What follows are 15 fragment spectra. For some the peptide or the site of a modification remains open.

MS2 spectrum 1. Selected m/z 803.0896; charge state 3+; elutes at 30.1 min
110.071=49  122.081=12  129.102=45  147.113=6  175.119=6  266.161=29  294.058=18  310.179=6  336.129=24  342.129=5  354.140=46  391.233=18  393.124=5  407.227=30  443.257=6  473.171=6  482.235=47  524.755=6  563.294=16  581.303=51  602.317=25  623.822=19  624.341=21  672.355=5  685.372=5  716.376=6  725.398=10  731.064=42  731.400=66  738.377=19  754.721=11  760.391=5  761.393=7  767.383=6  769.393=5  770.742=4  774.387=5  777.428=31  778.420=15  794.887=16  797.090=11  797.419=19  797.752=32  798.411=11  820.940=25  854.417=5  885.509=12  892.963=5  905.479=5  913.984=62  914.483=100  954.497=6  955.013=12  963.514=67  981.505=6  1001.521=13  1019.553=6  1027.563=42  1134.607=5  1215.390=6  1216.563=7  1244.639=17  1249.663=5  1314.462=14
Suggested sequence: SEHKVWSPLVTEEGKRHPYK, probability 0.99
Annotated peaks: 110.071 [imm H] | 129.102 [y1-H2O] | 147.113 [y1] | 266.161 [int(HK)] | 310.179 [y2] | 336.129 [b3-H2O] | 354.140 [b3] | 407.227 [y3] | 443.257 [y7++] | 482.235 [b4] | 563.294 [b5-H2O] | 581.303 [b5] | 672.355 [y11++] | 731.064 [y18+++] | 731.400 [y18+++ M+1] | 767.383 [b6] | 777.428 [y13++] | 797.090 [precursor-H2O+++] | 797.419 [precursor-NH3+++] | 797.752 [precursor-NH3+++ M+1] | 820.940 [y14++] | 854.417 [b7] | 885.509 [y7] | 905.479 [y15-NH3++] | 913.984 [y15++] | 914.483 [y15++ M+1] | 955.013 [y16-NH3++] | 963.514 [y16++] | 1027.563 [y17++] | 1244.639 [y10]

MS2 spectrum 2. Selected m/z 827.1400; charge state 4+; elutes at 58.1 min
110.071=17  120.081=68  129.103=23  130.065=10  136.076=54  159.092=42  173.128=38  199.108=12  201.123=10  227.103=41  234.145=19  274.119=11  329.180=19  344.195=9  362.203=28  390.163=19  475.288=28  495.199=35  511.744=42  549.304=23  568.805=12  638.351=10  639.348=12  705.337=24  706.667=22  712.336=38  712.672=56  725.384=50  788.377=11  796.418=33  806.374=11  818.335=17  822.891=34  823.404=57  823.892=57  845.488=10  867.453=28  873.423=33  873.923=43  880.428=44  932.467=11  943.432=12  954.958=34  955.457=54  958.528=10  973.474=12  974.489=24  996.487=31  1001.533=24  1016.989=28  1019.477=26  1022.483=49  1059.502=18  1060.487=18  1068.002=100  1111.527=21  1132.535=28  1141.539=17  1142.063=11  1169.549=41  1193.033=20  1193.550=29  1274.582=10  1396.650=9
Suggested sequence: ITHSPLTIC[Carbamidomethyl]FPEYTGANKYDEAASYIQSK isolated at M+1, probability 0.90
Annotated peaks: 110.071 [imm H] | 120.081 [imm F] | 129.103 [y1-H2O] | 136.076 [imm Y] | 199.108 [int(PE-CO)] | 227.103 [int(PE)] | 234.145 [y2] | 329.180 [int(IQS)] | 344.195 [y3-H2O] | 362.203 [y3] | 390.163 [int(PEY)] | 475.288 [y4] | 638.351 [y5] | 712.336 [y19+++] | 712.672 [y19+++ M+1] | 725.384 [y6] | 796.418 [y7] | 822.891 [y15++] | 845.488 [b8-H2O] | 867.453 [y8] | 873.423 [y16++] | 873.923 [y16++ M+1] | 943.432 [b17-NH3++] | 954.958 [y17++] | 955.457 [y17++ M+1] | 996.487 [y9] | 1019.477 [y18++] | 1068.002 [y19++] | 1111.527 [y10] | 1132.535 [y20-H2O++] | 1141.539 [y20++] | 1274.582 [y11]

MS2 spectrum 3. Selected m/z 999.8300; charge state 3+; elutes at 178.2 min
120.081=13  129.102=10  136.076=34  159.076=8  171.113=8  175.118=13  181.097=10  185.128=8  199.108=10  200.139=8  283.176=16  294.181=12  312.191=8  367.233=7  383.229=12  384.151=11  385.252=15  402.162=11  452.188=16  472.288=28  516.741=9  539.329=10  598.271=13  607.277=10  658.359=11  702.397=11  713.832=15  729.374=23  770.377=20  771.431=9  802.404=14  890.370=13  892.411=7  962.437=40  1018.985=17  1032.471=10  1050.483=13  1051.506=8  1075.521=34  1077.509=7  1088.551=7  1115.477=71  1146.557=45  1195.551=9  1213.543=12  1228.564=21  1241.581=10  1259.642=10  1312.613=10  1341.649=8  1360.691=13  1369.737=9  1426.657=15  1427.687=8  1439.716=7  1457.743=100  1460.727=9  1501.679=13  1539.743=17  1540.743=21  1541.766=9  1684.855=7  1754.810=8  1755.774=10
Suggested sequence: ADHQPLTEASYVNLPTIALC[Carbamidomethyl]NTDSPLR isolated at M+1, probability 0.90
Annotated peaks: 136.076 [imm Y] | 159.076 [a2] | 171.113 [int(PT-CO)] | 175.118 [y1] | 181.097 [int(PT-H2O)] | 185.128 [int(IA)] | 199.108 [int(PT)] | 294.181 [int(PLT-H2O)] | 312.191 [int(PLT)] | 383.229 [int(PTIA)] | 385.252 [y3] | 452.188 [b4] | 472.288 [y4] | 516.741 [b10-H2O++] | 598.271 [b11-H2O++] | 607.277 [b11++] | 713.832 [b13++] | 729.374 [y13++] | 770.377 [b14++] | 802.404 [y7] | 892.411 [b8] | 962.437 [y8] | 1032.471 [b10-H2O] | 1050.483 [b10] | 1075.521 [y9] | 1146.557 [y10] | 1195.551 [b11-H2O] | 1213.543 [b11] | 1259.642 [y11] | 1312.613 [b12] | 1360.691 [y12] | 1426.657 [b13] | 1439.716 [y13-H2O] | 1457.743 [y13] | 1539.743 [b14] | 1540.743 [b14 M+1] | 1684.855 [y15]

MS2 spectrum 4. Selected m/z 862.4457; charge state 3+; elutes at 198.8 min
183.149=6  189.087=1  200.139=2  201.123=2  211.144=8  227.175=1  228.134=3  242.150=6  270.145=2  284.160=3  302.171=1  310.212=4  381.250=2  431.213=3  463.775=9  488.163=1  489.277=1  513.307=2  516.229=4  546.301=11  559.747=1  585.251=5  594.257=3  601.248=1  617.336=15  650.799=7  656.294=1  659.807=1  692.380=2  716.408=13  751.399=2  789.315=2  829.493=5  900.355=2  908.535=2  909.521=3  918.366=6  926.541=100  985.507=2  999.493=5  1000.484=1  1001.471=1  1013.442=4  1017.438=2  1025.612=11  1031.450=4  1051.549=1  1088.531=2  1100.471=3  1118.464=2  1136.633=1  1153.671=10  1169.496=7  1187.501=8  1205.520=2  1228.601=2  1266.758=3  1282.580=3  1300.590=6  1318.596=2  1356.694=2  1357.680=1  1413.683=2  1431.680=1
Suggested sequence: TSIEDQDELSSLLQVPLVAGTVNR isolated at M+1, probability 0.90
Annotated peaks: 183.149 [int(PL-CO)] | 189.087 [b2] | 200.139 [int(QV-CO)] | 201.123 [int(SI)] | 211.144 [int(PL)] | 227.175 [int(LL)] | 228.134 [int(QV)] | 242.150 [int(LQ)] | 284.160 [b3-H2O] | 302.171 [b3] | 310.212 [int(VPL)] | 381.250 [int(PLVA)] | 431.213 [b4] | 463.775 [y9++] | 488.163 [int(EDQD)] | 489.277 [y4] | 513.307 [y10++] | 546.301 [y5] | 617.336 [y6] | 656.294 [b6-H2O] | 716.408 [y7] | 789.315 [b7] | 829.493 [y8] | 900.355 [b8-H2O] | 908.535 [y9-H2O] | 909.521 [y9-NH3] | 918.366 [b8] | 926.541 [y9] | 1013.442 [b9-H2O] | 1025.612 [y10] | 1031.450 [b9] | 1100.471 [b10-H2O] | 1136.633 [y11-NH3] | 1153.671 [y11] | 1187.501 [b11-H2O] | 1205.520 [b11] | 1266.758 [y12] | 1300.590 [b12-H2O] | 1318.596 [b12] | 1413.683 [b13-H2O] | 1431.680 [b13]

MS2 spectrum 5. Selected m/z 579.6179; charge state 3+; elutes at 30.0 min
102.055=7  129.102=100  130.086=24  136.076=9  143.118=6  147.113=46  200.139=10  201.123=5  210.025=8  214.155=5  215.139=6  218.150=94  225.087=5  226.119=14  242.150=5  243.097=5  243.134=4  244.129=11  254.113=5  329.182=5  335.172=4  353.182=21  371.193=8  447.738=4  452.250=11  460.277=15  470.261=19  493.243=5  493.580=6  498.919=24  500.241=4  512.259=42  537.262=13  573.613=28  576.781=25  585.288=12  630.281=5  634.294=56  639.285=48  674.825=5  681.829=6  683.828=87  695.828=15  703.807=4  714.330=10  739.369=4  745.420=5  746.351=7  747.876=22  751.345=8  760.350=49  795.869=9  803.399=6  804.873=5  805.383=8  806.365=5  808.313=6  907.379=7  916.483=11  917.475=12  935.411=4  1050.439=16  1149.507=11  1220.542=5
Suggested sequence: [Carbamyl]-VEVVDEERYDIEAK, probability 0.99
Annotated peaks: 102.055 [imm E] | 129.102 [y1-H2O] | 130.086 [y1-NH3] | 136.076 [imm Y] | 147.113 [y1] | 200.139 [y2-H2O] | 201.123 [y2-NH3] | 215.139 [int(IE-CO)] | 218.150 [y2] | 243.134 [int(IE)] | 244.129 [a2] | 254.113 [b2-H2O] | 329.182 [y3-H2O] | 353.182 [b3-H2O] | 371.193 [b3] | 447.738 [y7++] | 452.250 [b4-H2O] | 460.277 [y4] | 470.261 [b4] | 500.241 [b8++] | 512.259 [y8++] | 573.613 [precursor-H2O+++] | 576.781 [y9++] | 585.288 [b5] | 630.281 [b10-H2O++] | 634.294 [y10++] | 639.285 [b10++] | 674.825 [y11-H2O++] | 683.828 [y11++] | 695.828 [b11++] | 714.330 [b6] | 751.345 [b12-H2O++] | 760.350 [b12++] | 795.869 [b13++]

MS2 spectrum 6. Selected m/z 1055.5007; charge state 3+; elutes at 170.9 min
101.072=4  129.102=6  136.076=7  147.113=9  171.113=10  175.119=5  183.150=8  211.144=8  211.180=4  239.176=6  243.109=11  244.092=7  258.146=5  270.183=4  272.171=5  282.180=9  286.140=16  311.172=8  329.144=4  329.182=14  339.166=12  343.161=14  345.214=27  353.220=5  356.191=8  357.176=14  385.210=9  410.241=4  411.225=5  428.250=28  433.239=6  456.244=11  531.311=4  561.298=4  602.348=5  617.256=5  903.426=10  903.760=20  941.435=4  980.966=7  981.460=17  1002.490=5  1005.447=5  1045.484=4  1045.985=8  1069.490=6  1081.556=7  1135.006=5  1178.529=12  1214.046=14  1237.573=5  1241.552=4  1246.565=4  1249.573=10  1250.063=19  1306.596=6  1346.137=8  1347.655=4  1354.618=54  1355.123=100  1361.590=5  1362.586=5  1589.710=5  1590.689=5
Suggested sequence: VADGLPLAASMQEDEQSGRDLQQYQSQAK isolated at M+1, probability 0.70; VADGLPLAASMQEDEQSGRDLQ[Deamidated]QYQSQAK, probability 0.10; VADGLPLAASMQEDEQSGRDLQQ[Deamidated]YQSQAK, probability 0.10
Annotated peaks (best match): 101.072 [imm Q] | 129.102 [y1-H2O] | 136.076 [imm Y] | 147.113 [y1] | 171.113 [b2] | 244.092 [int(ADG)] | 258.146 [a3] | 282.180 [int(PLA)] | 286.140 [b3] | 329.182 [y3-NH3] | 343.161 [b4] | 353.220 [int(PLAA)] | 357.176 [int(DLQ)] | 428.250 [a5] | 433.239 [y4] | 456.244 [b5] | 561.298 [y5] | 1005.447 [y17++] | 1069.490 [y18++] | 1135.006 [y19++] | 1178.529 [y20++] | 1214.046 [y21++] | 1249.573 [y22++] | 1346.137 [y24-NH3++] | 1347.655 [y11-NH3] | 1354.618 [y24++] | 1355.123 [y24++ M+1]

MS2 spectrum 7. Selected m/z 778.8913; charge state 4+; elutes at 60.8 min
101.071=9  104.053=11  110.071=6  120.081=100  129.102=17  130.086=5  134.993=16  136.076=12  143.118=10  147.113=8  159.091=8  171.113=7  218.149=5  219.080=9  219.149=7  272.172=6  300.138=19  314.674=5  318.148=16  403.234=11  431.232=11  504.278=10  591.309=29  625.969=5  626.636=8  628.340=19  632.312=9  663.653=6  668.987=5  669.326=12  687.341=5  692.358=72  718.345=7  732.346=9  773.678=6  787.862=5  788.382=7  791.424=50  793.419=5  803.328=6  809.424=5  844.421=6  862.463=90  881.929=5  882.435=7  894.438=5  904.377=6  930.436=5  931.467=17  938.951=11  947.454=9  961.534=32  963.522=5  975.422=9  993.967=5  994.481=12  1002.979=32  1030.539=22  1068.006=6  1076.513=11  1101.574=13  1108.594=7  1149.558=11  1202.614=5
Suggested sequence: MSVIWDKAVATGKMDENQFVAVTSTNAAK, probability 0.99
Annotated peaks: 101.071 [imm Q] | 104.053 [imm M] | 120.081 [imm F] | 129.102 [y1-H2O] | 130.086 [y1-NH3] | 143.118 [int(AV-CO)] | 147.113 [y1] | 159.091 [imm W] | 171.113 [int(AV)] | 218.149 [y2] | 219.080 [b2] | 300.138 [b3-H2O] | 318.148 [b3] | 403.234 [y4] | 431.232 [b4] | 504.278 [y5] | 591.309 [y6] | 668.987 [b18+++] | 669.326 [b18+++ M+1] | 692.358 [y7] | 791.424 [y8] | 862.463 [y9] | 881.929 [b16++] | 882.435 [b16++ M+1] | 930.436 [b17-NH3++] | 931.467 [b8] | 938.951 [b17++] | 947.454 [y18-NH3++] | 961.534 [y10] | 993.967 [b18-H2O++] | 1002.979 [b18++] | 1030.539 [b9] | 1068.006 [b19-NH3++] | 1076.513 [b19++] | 1101.574 [b10] | 1108.594 [y11] | 1202.614 [b11]

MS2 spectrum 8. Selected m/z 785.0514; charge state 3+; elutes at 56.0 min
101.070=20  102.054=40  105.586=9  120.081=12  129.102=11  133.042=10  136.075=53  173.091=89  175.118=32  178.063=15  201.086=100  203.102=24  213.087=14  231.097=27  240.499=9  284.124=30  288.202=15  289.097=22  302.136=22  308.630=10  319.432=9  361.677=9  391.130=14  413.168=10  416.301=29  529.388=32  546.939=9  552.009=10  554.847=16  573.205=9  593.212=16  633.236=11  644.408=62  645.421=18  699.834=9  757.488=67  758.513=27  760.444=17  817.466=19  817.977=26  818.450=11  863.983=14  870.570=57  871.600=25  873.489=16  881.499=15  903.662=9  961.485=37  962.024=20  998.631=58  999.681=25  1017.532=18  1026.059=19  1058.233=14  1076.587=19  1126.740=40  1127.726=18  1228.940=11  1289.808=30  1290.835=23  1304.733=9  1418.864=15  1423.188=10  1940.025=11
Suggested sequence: AETEC[Carbamidomethyl]QNTEYQQLLDIKIR isolated at M+1, probability 0.85
Annotated peaks: 101.070 [imm Q] | 102.054 [imm E] | 133.042 [imm C(cam)] | 136.075 [imm Y] | 173.091 [a2] | 175.118 [y1] | 201.086 [b2] | 203.102 [int(ET-CO)] | 213.087 [int(ET-H2O)] | 231.097 [int(ET)] | 284.124 [b3-H2O] | 288.202 [y2] | 289.097 [int(C[Carbamidomethyl]Q)] | 302.136 [b3] | 413.168 [b4-H2O] | 416.301 [y3] | 529.388 [y4] | 554.847 [y9-H2O++] | 573.205 [b5-H2O] | 644.408 [y5] | 757.488 [y6] | 870.570 [y7] | 961.485 [y15++] | 998.631 [y8]

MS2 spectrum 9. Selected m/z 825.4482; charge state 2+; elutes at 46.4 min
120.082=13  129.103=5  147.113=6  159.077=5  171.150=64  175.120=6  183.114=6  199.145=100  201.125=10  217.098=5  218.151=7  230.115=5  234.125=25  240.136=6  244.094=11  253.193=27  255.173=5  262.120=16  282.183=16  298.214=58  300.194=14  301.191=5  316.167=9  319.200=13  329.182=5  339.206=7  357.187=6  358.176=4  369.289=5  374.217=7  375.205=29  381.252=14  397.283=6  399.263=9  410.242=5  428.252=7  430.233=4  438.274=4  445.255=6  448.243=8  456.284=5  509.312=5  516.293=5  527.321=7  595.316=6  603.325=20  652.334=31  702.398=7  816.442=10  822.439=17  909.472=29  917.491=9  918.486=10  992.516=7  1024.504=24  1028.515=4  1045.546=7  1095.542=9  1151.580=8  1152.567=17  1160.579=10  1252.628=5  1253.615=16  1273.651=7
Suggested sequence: VVVVTGAN[Deamidated]SGIGFETAK, probability 0.99
Annotated peaks: 120.082 [imm F] | 129.103 [y1-H2O] | 147.113 [y1] | 159.077 [int(TG)] | 171.150 [a2] | 199.145 [b2] | 201.125 [y2-NH3] | 218.151 [y2] | 230.115 [int(TGA)] | 244.094 [int(GAN[Deamidated])] | 282.183 [int(VVT-H2O)] | 298.214 [b3] | 300.194 [int(VVT)] | 301.191 [y3-H2O] | 319.200 [y3] | 329.182 [int(VTGA)] | 369.289 [a4] | 375.205 [int(GIGF)] | 397.283 [b4] | 399.263 [int(VVVT)] | 430.233 [y4-H2O] | 448.243 [y4] | 595.316 [y5] | 652.334 [y6] | 816.442 [precursor-H2O++] | 822.439 [y8] | 909.472 [y9] | 1024.504 [y10] | 1095.542 [y11] | 1152.567 [y12] | 1253.615 [y13]

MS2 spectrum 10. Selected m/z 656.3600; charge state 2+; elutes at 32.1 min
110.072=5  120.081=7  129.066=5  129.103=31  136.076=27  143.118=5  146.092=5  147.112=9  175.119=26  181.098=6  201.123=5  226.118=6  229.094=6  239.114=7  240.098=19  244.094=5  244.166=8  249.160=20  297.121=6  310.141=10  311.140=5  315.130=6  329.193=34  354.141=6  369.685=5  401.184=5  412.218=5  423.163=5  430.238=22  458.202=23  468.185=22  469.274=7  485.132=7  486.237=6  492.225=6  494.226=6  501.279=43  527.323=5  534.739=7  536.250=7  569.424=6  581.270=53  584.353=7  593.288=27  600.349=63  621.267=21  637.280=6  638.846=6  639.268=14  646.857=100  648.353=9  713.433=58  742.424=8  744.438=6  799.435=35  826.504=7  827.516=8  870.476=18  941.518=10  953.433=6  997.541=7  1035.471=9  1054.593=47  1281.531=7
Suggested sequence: QQGGNIIVATPGR isolated at M+1, probability 0.75; Q[Deamidated]QGGNIIVATPGR, probability 0.15
Annotated peaks (best match): 175.119 [y1] | 229.094 [int(GGN)] | 239.114 [b2-H2O] | 240.098 [b2-NH3] | 297.121 [b3-NH3] | 329.193 [y3] | 354.141 [b4-NH3] | 430.238 [y4] | 468.185 [b5-NH3] | 501.279 [y5] | 581.270 [b6-NH3] | 600.349 [y6] | 646.857 [precursor-H2O++] | 713.433 [y7] | 826.504 [y8] | 1054.593 [y11]

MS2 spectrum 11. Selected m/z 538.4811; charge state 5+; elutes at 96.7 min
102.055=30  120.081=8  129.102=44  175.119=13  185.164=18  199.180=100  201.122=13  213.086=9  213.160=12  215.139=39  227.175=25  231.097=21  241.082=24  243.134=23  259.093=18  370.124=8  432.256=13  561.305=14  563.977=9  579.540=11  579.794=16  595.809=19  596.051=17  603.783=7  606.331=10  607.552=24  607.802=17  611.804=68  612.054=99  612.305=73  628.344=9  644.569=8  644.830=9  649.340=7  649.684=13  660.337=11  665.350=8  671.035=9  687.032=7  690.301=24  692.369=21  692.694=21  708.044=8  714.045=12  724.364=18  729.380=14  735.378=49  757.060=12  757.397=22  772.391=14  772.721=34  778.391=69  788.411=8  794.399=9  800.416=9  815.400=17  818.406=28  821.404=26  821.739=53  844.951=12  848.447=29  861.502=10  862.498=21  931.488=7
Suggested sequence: LLEEEEEKLKQLM[Oxidation]QLKEEQER, probability 0.99
Annotated peaks: 102.055 [imm E] | 175.119 [y1] | 199.180 [a2] | 227.175 [b2] | 603.783 [y9++] | 606.331 [y14+++] | 649.340 [y15+++] | 660.337 [y10++] | 690.301 [y5] | 692.369 [y16+++] | 724.364 [y11++] | 735.378 [y17+++] | 778.391 [y18+++] | 788.411 [y12++] | 818.406 [y6] | 821.404 [y19+++] | 821.739 [y19+++ M+1] | 844.951 [y13++] | 931.488 [y7]

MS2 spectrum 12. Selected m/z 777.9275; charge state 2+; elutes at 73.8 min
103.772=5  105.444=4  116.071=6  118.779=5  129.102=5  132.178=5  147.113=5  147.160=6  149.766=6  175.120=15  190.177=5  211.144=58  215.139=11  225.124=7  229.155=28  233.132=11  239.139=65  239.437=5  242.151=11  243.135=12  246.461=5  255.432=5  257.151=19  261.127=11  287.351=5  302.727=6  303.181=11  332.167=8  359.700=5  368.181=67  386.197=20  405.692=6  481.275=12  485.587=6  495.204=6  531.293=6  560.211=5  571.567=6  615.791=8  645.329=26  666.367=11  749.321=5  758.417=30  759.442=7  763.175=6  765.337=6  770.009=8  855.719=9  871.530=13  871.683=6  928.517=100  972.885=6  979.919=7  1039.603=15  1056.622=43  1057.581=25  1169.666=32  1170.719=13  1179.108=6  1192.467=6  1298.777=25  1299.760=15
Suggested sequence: [Acetyl]-TLELQGLINDLQR, probability 0.99
Annotated peaks: 116.071 [a1] | 175.120 [y1] | 215.139 [int(LE-CO)] | 225.124 [int(LE-H2O)] | 229.155 [a2] | 239.139 [b2-H2O] | 242.151 [int(LQ)] | 243.135 [int(LE)] | 257.151 [b2] | 303.181 [y2] | 368.181 [b3-H2O] | 386.197 [b3] | 481.275 [b4-H2O] | 531.293 [y4] | 645.329 [y5] | 758.417 [y6] | 928.517 [y8] | 1169.666 [y10]

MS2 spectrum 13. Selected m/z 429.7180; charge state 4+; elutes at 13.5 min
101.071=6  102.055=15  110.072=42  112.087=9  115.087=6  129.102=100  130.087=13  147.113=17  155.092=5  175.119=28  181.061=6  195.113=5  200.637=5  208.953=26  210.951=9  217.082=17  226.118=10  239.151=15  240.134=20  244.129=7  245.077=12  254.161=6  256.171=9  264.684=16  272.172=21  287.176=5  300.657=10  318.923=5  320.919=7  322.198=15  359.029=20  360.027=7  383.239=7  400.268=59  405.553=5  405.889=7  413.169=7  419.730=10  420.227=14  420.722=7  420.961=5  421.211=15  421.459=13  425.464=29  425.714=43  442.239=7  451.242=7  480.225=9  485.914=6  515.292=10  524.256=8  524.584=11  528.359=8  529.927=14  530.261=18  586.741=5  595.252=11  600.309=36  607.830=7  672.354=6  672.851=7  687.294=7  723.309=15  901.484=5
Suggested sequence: KDEEGQKEEDKPRK, probability 0.99
Annotated peaks: 101.071 [imm Q] | 102.055 [imm E] | 112.087 [imm R-NH3] | 129.102 [y1-H2O] | 130.087 [y1-NH3] | 147.113 [y1] | 200.637 [y3++] | 226.118 [b2-H2O] | 244.129 [b2] | 256.171 [y4-NH3++] | 264.684 [y4++] | 322.198 [y5++] | 383.239 [y3-NH3] | 400.268 [y3] | 405.553 [y10+++] | 405.889 [y10+++ M+1] | 425.464 [precursor-NH3++++] | 425.714 [precursor-NH3++++ M+1] | 442.239 [y7-H2O++] | 451.242 [y7++] | 515.292 [y8++] | 528.359 [y4] | 529.927 [y13+++] | 530.261 [y13+++ M+1] | 607.830 [y10++] | 672.354 [y11++] | 672.851 [y11++ M+1] | 687.294 [b6] | 901.484 [y7]

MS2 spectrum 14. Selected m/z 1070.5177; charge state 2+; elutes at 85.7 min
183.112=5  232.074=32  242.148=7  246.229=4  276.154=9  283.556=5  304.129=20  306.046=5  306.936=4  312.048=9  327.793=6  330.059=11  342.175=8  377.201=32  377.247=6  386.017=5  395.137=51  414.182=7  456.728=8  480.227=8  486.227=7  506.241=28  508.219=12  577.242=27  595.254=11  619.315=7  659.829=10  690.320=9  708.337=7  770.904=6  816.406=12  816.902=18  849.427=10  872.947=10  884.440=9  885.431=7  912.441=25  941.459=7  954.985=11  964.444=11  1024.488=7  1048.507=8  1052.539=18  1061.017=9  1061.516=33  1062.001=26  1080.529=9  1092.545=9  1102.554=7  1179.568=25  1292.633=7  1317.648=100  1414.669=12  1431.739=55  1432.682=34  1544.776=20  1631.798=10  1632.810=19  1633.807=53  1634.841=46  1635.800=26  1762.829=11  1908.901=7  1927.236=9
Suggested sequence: AC[Carbamidomethyl]YLSINPQKDETLETEK isolated at M+1, probability 0.90
Annotated peaks: 232.074 [b2] | 276.154 [y2] | 377.201 [y3] | 395.137 [b3] | 480.227 [a4] | 506.241 [y4] | 508.219 [b4] | 577.242 [b5-H2O] | 595.254 [b5] | 690.320 [b6-H2O] | 708.337 [b6] | 816.406 [y14++] | 816.902 [y14++ M+1] | 849.427 [y7] | 872.947 [y15++] | 964.444 [y8] | 1061.017 [precursor-H2O++] | 1061.516 [precursor-H2O++ M+1] | 1092.545 [y9] | 1317.648 [y11] | 1414.669 [y12-NH3] | 1544.776 [y13] | 1631.798 [y14] | 1632.810 [y14 M+1] | 1762.829 [b15]

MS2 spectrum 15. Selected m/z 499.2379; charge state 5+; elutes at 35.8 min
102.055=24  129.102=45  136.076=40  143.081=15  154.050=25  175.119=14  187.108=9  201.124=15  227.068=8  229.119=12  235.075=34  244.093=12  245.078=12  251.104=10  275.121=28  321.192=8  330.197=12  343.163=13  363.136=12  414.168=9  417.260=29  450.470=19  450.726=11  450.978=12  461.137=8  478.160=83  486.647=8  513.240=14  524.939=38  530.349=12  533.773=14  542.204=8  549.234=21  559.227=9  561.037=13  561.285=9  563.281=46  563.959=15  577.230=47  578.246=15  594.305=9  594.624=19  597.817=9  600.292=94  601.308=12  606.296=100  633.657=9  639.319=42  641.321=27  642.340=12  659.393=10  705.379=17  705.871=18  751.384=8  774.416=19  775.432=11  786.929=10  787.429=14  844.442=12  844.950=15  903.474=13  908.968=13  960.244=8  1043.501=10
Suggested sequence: SM[Oxidation]QDVVEDYKSKYEDEINKR, probability 0.99
Annotated peaks: 102.055 [imm E] | 136.076 [imm Y] | 175.119 [y1] | 201.124 [int(VE-CO)] | 227.068 [int(ED-H2O)] | 229.119 [int(VE)] | 235.075 [b2] | 244.093 [int(QD)] | 245.078 [int(ED)] | 321.192 [y5-H2O++] | 330.197 [y5++] | 343.163 [int(QDV)] | 363.136 [b3] | 417.260 [y3] | 461.137 [b4-NH3] | 478.160 [b4] | 524.939 [y12+++] | 530.349 [y4] | 549.234 [a5] | 559.227 [b5-H2O] | 563.281 [y13+++] | 577.230 [b5] | 597.817 [y9++] | 606.296 [y14+++] | 639.319 [y15+++] | 641.321 [y10++] | 659.393 [y5] | 705.379 [y11++] | 774.416 [y6]

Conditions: The sample was obtained from Homo sapiens. The enzyme used for digestion was trypsin. The fragments were produced by HCD.